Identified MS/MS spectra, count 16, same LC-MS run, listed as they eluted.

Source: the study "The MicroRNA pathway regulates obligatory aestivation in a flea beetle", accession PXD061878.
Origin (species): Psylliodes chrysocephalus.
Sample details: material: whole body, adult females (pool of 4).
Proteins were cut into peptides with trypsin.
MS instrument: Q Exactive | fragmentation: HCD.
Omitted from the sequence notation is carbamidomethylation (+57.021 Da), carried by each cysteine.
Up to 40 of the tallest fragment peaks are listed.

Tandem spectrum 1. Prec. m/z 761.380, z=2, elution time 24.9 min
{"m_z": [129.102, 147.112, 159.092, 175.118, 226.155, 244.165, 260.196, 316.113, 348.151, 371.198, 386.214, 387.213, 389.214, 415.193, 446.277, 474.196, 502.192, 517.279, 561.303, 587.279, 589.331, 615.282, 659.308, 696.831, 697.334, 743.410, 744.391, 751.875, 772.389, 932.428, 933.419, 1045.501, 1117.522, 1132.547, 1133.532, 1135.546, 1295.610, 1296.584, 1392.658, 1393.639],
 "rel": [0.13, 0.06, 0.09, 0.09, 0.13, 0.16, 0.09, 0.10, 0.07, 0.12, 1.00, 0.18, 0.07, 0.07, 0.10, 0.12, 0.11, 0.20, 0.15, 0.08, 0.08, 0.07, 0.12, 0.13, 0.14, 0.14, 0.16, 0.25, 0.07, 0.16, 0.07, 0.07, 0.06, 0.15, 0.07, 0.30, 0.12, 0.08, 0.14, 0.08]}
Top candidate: KPYSICIGTDPNR with an M+1 precursor (very high, 99%)
Ion assignments: y1 at 175.118, y3 at 386.214, y6 at 659.308, y7 at 772.389, y8 at 932.428, y9 at 1045.501, y10 at 1132.547, y11 at 1295.610, y12 at 1392.658, y12++ at 696.831, b2 at 226.155, b3 at 389.214, b5 at 589.331, b10 at 1135.546, b10-H2O at 1117.522, prec-H2O++ at 751.875, y12++ iso1 at 697.334

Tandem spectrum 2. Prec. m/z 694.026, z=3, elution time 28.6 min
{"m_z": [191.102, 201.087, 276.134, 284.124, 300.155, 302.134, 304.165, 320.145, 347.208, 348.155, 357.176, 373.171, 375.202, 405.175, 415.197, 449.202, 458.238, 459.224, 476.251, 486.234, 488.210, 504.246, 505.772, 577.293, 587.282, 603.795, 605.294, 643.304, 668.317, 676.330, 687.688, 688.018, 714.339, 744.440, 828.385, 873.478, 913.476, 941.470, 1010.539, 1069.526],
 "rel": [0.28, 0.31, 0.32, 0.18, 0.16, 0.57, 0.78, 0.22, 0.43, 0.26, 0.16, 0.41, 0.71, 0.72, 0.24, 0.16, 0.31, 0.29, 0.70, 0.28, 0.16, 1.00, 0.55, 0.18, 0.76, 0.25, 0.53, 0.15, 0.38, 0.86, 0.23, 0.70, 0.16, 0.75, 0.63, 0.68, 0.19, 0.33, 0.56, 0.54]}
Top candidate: RDLEEANIQHEGTLANLR with an M+1 precursor (high, 90%)
Ion assignments: y7 at 744.440, y8 at 873.478, y9 at 1010.539, y9++ at 505.772, b5 at 643.304, b6 at 714.339, b7 at 828.385, b8 at 941.470, b9 at 1069.526, b10++ at 603.795, b11++ at 668.317, a8 at 913.476, prec-H2O+++ at 687.688, prec-NH3+++ at 688.018

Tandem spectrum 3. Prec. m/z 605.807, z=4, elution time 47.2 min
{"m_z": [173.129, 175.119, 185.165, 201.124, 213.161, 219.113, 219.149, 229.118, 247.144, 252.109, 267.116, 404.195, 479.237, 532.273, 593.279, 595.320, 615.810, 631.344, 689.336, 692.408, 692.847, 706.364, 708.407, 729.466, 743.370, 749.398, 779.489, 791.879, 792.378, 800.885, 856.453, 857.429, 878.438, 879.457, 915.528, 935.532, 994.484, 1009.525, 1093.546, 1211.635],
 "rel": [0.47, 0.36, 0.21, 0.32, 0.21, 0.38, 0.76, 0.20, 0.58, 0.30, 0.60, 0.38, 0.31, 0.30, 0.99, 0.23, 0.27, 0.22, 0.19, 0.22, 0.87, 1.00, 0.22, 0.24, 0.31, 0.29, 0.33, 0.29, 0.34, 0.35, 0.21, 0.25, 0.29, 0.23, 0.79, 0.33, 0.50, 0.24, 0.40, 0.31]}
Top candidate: NHNINIIDTPGHVDFTVEVER with an M+1 precursor (very high, 99%)
Ion assignments: y1 at 175.119, y4 at 532.273, y5 at 631.344, y7 at 879.457, y8 at 994.484, y9 at 1093.546, y10++ at 615.810, y12++ at 692.847, y13++ at 743.370, y14++ at 800.885, y15++ at 857.429, b2 at 252.109, b4 at 479.237, b5 at 593.279, b6 at 706.364, y14-H2O++ at 791.879, y14-NH3++ at 792.378, b6-NH3 at 689.336, int TV-CO at 173.129, int TV at 201.124, int ID at 229.118

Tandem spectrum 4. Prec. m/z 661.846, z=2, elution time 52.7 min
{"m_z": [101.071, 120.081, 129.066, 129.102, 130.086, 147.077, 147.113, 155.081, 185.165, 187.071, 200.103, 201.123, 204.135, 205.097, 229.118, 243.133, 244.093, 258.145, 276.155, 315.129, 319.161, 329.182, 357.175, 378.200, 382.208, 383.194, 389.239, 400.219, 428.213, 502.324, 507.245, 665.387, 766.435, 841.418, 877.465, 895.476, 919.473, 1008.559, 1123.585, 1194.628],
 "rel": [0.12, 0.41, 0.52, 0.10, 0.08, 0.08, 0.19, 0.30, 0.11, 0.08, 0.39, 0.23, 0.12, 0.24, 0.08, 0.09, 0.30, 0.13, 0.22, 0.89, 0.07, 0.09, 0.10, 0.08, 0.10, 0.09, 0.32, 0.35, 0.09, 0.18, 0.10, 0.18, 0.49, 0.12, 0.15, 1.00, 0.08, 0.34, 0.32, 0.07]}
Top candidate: AGADIETYLLEK (very high, 99%)
Ion assignments: y1 at 147.113, y2 at 276.155, y3 at 389.239, y4 at 502.324, y5 at 665.387, y6 at 766.435, y7 at 895.476, y8 at 1008.559, y9 at 1123.585, y10 at 1194.628, b2 at 129.066, b3 at 200.103, b4 at 315.129, b5 at 428.213, y1-H2O at 129.102, y1-NH3 at 130.086, y2-H2O at 258.145, y7-H2O at 877.465, a2 at 101.071, a5 at 400.219, int AD at 187.071, int DI-CO at 201.123, int DI at 229.118, int IE at 243.133, int GAD at 244.093, int GADI at 357.175, int TYL at 378.200, int IETY at 507.245

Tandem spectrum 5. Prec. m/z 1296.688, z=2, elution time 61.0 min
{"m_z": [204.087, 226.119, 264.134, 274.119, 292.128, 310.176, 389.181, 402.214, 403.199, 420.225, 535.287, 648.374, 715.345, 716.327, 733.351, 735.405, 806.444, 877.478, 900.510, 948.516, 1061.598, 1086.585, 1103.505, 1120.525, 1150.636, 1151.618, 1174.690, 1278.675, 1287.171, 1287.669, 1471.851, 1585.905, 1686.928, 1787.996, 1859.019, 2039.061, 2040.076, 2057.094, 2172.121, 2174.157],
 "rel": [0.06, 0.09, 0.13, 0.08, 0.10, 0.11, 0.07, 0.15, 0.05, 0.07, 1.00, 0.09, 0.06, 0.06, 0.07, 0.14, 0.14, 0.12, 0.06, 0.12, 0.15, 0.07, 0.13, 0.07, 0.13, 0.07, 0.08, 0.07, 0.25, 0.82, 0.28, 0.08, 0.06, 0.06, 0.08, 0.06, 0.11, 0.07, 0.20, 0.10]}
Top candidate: QYKPTDATTNPSLILAAASLPQYK with an M+1 precursor (very high, 99%)
Ion assignments: y2 at 310.176, y4 at 535.287, y5 at 648.374, y6 at 735.405, y7 at 806.444, y8 at 877.478, y9 at 948.516, y10 at 1061.598, y11 at 1174.690, y14 at 1471.851, y15 at 1585.905, y16 at 1686.928, y17 at 1787.996, y18 at 1859.019, y21 at 2172.121, y21++ at 1086.585, y22++ at 1150.636, b2 at 292.128, b3 at 420.225, b6 at 733.351, b10 at 1120.525, b20 at 2057.094, b2-H2O at 274.119, b3-H2O at 402.214, b3-NH3 at 403.199, b6-H2O at 715.345, b6-NH3 at 716.327, b10-NH3 at 1103.505, b20-H2O at 2039.061, b20-NH3 at 2040.076, a2 at 264.134, prec-H2O++ at 1287.171, prec-NH3++ at 1287.669, int PQ at 226.119, int PQY at 389.181

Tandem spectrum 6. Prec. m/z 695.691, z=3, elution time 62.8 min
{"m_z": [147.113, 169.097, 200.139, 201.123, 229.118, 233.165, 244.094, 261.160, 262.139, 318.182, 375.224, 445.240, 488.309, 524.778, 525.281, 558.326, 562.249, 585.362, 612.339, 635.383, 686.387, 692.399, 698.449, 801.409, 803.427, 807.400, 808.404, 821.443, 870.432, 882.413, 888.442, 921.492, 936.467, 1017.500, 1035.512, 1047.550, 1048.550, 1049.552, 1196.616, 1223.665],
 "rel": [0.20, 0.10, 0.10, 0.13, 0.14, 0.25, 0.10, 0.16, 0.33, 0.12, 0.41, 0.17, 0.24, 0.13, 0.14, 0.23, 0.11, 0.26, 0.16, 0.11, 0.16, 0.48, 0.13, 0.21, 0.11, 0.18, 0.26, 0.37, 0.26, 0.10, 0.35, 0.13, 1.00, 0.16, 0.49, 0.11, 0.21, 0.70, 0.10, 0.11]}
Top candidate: KTGGTLQDSFLDEGFLLDK with an M+1 precursor (very high, 99%)
Ion assignments: y1 at 147.113, y2 at 262.139, y3 at 375.224, y4 at 488.309, y5 at 635.383, y6 at 692.399, y7 at 821.443, y8 at 936.467, y9 at 1049.552, y9++ at 525.281, y10 at 1196.616, b5 at 445.240, b6 at 558.326, b7 at 686.387, b8 at 801.409, b9 at 888.442, b10 at 1035.512, y7-H2O at 803.427, b9-H2O at 870.432, b10-H2O at 1017.500, int LD-CO at 201.123, int LD at 229.118, int FL-CO at 233.165, int QD at 244.094, int FL at 261.160, int GFL at 318.182

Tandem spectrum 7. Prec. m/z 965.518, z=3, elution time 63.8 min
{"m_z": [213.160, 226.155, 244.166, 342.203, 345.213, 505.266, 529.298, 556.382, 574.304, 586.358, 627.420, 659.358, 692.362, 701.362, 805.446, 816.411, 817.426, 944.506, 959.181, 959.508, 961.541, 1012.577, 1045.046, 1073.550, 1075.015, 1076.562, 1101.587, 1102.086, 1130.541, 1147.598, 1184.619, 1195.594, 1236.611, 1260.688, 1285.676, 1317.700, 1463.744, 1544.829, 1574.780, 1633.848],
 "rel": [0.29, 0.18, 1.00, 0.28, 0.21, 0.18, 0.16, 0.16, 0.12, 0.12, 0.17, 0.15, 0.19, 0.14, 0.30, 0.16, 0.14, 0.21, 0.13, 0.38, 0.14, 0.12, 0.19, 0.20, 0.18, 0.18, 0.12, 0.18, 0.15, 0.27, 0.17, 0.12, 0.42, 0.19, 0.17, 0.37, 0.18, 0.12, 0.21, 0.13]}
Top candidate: KGTELYLGVDALGLNIYEKDDQLTPK with an M+1 precursor (high, 90%)
Ion assignments: y2 at 244.166, y3 at 345.213, y5 at 586.358, y7 at 816.411, y8 at 944.506, y9 at 1073.550, y10 at 1236.611, y12 at 1463.744, y14 at 1633.848, y14++ at 817.426, y19++ at 1045.046, y20++ at 1101.587, b5 at 529.298, b6 at 692.362, b7 at 805.446, b9 at 961.541, b10 at 1076.562, b11 at 1147.598, b11++ at 574.304, b12 at 1260.688, b13 at 1317.700, b13++ at 659.358, b15 at 1544.829, y2-H2O at 226.155, prec-H2O+++ at 959.181, prec-NH3+++ at 959.508, y20++ iso1 at 1102.086

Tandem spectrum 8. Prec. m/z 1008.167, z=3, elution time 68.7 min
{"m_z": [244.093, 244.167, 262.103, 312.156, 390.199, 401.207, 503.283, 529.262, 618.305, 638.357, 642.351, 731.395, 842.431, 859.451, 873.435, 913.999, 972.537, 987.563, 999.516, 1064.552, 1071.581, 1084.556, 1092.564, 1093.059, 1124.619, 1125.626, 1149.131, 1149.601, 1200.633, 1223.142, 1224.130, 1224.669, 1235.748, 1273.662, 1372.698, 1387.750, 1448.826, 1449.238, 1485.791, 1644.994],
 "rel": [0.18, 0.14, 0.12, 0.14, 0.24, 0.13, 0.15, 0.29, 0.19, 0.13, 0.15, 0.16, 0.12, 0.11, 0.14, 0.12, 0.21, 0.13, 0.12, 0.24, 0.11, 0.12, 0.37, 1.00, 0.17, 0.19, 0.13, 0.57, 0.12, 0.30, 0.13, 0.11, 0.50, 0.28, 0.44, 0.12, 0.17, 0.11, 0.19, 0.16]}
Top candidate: STNGDTFLGGEDFDN(+0.98)ILVHHLVSEFKK with an M+2 precursor (high, 90%)
Ion assignments: y5 at 638.357, y8 at 987.563, y9 at 1124.619, y15++ at 913.999, y18++ at 1064.552, y19++ at 1093.059, y20++ at 1149.601, y21++ at 1223.142, y22++ at 1273.662, y19-NH3++ at 1084.556, int GGE at 244.093, y9 iso1 at 1125.626

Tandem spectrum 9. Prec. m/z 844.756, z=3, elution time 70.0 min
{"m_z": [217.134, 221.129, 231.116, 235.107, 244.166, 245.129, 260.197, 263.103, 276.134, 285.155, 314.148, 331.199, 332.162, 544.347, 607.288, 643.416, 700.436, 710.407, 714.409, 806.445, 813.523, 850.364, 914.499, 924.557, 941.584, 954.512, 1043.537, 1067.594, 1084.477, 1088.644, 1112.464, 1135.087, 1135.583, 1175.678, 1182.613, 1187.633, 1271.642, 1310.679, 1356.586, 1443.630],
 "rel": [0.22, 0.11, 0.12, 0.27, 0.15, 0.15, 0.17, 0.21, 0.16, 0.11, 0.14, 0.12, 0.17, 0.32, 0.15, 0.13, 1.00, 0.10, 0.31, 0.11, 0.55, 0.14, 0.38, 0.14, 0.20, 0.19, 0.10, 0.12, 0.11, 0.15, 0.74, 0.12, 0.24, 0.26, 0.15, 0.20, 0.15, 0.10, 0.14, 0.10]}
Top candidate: FDSSFDREQPFSFQLGVGQVIK with an M+1 precursor (very high, 99%)
Ion assignments: y2 at 260.197, y4++ at 244.166, y5 at 544.347, y6 at 643.416, y7 at 700.436, y8 at 813.523, y9 at 941.584, y10 at 1088.644, y11 at 1175.678, y13++ at 710.407, y20++ at 1135.087, b2 at 263.103, b9 at 1112.464, b11 at 1356.586, b12 at 1443.630, y9-NH3 at 924.557, a2 at 235.107, a9 at 1084.477, int PF-CO at 217.134, int PF at 245.129, int FQ at 276.134, int VGQ at 285.155, int PFS-H2O at 314.148, int PFS at 332.162, int PFSFQ at 607.288, y20++ iso1 at 1135.583

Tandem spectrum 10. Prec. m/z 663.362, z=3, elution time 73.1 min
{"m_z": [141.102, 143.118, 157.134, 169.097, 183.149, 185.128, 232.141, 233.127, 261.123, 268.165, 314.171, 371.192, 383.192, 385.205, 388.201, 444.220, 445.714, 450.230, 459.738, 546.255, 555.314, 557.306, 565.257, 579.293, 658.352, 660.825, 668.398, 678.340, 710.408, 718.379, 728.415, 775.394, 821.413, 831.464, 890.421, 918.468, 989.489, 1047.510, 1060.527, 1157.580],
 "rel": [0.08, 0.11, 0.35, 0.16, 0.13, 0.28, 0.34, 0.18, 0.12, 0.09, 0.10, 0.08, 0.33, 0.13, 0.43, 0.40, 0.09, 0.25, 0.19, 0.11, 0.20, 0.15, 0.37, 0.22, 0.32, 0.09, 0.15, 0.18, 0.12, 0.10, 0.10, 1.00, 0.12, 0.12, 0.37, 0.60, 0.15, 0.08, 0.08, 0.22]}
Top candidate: LALETTVLVEPYTLPDGR with an M+1 precursor (very high, 99%)
Ion assignments: y2 at 232.141, y4 at 444.220, y5 at 557.306, y6 at 658.352, y7 at 821.413, y8 at 918.468, y8++ at 459.738, y9 at 1047.510, b2 at 185.128, b7 at 728.415, b7-H2O at 710.408, a2 at 157.134, int ALE at 314.171, int LPDG at 383.192

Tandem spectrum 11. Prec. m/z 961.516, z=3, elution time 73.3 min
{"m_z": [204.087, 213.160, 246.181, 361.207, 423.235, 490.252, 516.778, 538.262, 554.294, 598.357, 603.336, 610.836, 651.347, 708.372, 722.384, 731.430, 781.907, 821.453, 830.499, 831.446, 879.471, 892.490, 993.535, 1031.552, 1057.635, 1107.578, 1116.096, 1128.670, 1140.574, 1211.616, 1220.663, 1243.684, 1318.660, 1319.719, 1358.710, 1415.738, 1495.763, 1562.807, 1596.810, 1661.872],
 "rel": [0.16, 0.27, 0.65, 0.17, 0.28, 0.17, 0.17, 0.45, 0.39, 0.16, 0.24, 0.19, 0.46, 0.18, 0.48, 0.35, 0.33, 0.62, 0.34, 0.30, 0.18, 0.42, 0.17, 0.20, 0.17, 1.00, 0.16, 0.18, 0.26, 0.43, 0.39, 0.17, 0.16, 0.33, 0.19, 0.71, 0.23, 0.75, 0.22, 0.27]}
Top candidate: ATLHDIAVATGGIVFGDDANIVKLEDVK with an M+1 precursor (very high, 99%)
Ion assignments: y2 at 246.181, y3 at 361.207, y4 at 490.252, y5 at 603.336, y6 at 731.430, y7 at 830.499, y9 at 1057.635, y10 at 1128.670, y11 at 1243.684, y12 at 1358.710, y13 at 1415.738, y13++ at 708.372, y14 at 1562.807, y14++ at 781.907, y15 at 1661.872, y15++ at 831.446, y22++ at 1116.096, b4 at 423.235, b5 at 538.262, b6 at 651.347, b7 at 722.384, b8 at 821.453, b9 at 892.490, b10 at 993.535, b12 at 1107.578, b12++ at 554.294, b13 at 1220.663, b13++ at 610.836, y16-NH3++ at 879.471, b11-H2O++ at 516.778, int IV at 213.160

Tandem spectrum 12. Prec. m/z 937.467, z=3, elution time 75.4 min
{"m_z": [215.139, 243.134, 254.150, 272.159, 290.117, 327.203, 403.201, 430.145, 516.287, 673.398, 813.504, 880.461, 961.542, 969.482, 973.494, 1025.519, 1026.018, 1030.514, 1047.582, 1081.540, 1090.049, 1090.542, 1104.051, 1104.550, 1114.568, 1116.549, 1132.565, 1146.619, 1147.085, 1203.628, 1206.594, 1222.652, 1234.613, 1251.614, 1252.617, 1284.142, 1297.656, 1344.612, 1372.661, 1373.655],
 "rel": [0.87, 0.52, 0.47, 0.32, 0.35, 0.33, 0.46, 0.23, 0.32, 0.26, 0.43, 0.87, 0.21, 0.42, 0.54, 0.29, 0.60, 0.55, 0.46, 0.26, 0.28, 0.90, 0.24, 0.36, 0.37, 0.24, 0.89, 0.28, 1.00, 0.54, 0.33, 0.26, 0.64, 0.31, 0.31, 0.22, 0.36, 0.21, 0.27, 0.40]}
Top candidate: EIVGFGFNGEPNYVDRSDFPLPAIR with an M+1 precursor (high, 90%)
Ion assignments: y7 at 813.504, y15++ at 880.461, y17++ at 973.494, y18++ at 1030.514, y19++ at 1104.051, y20++ at 1132.565, y22++ at 1234.613, y23++ at 1284.142, b2 at 243.134, b23-H2O++ at 1252.617, a2 at 215.139, y19++ iso1 at 1104.550

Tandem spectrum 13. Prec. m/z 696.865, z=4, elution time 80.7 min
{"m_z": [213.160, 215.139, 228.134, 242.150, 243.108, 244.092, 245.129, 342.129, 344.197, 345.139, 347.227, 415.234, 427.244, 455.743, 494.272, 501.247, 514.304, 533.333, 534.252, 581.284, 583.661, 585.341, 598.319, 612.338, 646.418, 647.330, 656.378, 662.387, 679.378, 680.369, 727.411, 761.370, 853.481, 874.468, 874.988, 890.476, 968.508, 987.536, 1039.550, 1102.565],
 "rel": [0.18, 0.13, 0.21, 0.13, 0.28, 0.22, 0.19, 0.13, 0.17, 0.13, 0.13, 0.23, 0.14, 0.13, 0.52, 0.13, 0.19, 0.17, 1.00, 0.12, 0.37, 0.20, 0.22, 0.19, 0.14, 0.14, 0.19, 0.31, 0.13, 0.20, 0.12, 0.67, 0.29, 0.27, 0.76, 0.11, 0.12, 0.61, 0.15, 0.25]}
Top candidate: QLIDQVVQTALNETQDPEDISVTVK with an M+1 precursor (high, 90%)
Ion assignments: y3 at 347.227, y5 at 533.333, y6 at 646.418, y8 at 890.476, y9 at 987.536, y9++ at 494.272, y10 at 1102.565, b2 at 242.150, b5 at 598.319, y4-NH3++ at 215.139, b6-H2O at 679.378, b6-NH3 at 680.369, int DPE at 342.129, int NET at 345.139

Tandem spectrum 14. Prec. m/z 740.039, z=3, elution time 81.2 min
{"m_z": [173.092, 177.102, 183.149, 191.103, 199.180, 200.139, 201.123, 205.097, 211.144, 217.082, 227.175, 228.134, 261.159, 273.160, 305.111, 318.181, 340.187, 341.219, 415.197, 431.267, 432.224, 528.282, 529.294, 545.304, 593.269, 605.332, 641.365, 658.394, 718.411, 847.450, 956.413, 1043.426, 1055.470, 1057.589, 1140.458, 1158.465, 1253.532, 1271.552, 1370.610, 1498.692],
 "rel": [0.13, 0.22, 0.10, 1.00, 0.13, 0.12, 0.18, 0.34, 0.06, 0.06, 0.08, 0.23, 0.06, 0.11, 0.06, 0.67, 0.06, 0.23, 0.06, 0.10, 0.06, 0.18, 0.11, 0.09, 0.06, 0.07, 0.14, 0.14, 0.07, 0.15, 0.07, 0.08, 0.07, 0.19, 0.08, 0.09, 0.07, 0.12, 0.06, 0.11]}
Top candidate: GFLINLIDSPGHVDFSSEVTA (high, 90%)
Ion assignments: y2 at 191.103, y6 at 593.269, b2 at 205.097, b3 at 318.181, b4 at 431.267, b5 at 545.304, b6 at 658.394, y2-H2O at 173.092, b5-NH3 at 528.282, b6-NH3 at 641.365, a2 at 177.102, int LI-CO at 199.180, int IN-CO at 200.139, int VT at 201.123, int SE at 217.082, int LI at 227.175, int IN at 228.134, int FL at 261.159, int LIN at 341.219

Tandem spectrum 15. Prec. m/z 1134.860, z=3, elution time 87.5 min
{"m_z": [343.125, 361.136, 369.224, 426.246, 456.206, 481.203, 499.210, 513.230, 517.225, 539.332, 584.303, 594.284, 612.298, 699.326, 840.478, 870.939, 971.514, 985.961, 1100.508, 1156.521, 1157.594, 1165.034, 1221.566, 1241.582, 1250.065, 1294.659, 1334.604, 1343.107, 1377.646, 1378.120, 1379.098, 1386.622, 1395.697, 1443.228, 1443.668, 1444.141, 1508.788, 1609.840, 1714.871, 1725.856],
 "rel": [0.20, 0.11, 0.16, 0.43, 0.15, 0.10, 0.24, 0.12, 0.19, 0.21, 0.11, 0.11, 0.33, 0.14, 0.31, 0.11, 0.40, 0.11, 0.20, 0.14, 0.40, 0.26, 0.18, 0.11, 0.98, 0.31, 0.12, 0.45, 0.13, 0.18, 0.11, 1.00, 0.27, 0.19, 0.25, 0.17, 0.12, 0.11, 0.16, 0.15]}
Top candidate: GVSDGTISWGLENDDDMTLTHWMGMIIGPPR with an M+1 precursor (very high, 99%)
Ion assignments: y3 at 369.224, y4 at 426.246, y5 at 539.332, y8 at 840.478, y9 at 971.514, y10 at 1157.594, y11 at 1294.659, y12 at 1395.697, y13 at 1508.788, y14 at 1609.840, y15++ at 870.939, y17++ at 985.961, y19++ at 1100.508, y20++ at 1165.034, y21++ at 1221.566, y22++ at 1250.065, y23++ at 1343.107, y24++ at 1386.622, b6 at 517.225, y20-NH3++ at 1156.521, y22-NH3++ at 1241.582, y23-NH3++ at 1334.604, y24-H2O++ at 1377.646, y24-NH3++ at 1378.120, b6-H2O at 499.210, b7-H2O at 612.298, b8-H2O at 699.326, int SDGT at 361.136

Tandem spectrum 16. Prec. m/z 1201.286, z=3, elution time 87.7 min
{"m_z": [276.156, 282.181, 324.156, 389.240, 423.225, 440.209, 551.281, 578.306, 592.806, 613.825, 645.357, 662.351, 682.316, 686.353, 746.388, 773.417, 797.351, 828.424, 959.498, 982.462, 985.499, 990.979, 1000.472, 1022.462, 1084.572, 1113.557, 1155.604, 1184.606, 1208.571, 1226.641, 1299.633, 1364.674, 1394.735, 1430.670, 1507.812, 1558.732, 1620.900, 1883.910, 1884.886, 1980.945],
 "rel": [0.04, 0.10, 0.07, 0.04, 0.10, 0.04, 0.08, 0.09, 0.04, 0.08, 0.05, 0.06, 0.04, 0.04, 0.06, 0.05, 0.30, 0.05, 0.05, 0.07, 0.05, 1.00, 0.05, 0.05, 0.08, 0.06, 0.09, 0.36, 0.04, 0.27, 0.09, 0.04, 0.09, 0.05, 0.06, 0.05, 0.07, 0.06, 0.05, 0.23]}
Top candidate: LIGDPNLDFVAAPALLPPEVQMDPQWQQQIEK with an M+1 precursor (very high, 99%)
Ion assignments: y2 at 276.156, y3 at 389.240, y5 at 645.357, y6 at 773.417, y7 at 959.498, y9 at 1184.606, y9++ at 592.806, y10 at 1299.633, y11 at 1430.670, y12 at 1558.732, y15 at 1883.910, y16 at 1980.945, y16++ at 990.979, b9 at 985.499, b10 at 1084.572, b11 at 1155.604, b12 at 1226.641, b14 at 1394.735, b15 at 1507.812, b16 at 1620.900, y16-NH3++ at 982.462, int PAL at 282.181, int PPE at 324.156, int PPEV at 423.225, int PPEVQ at 551.281, int PNLDFV at 686.353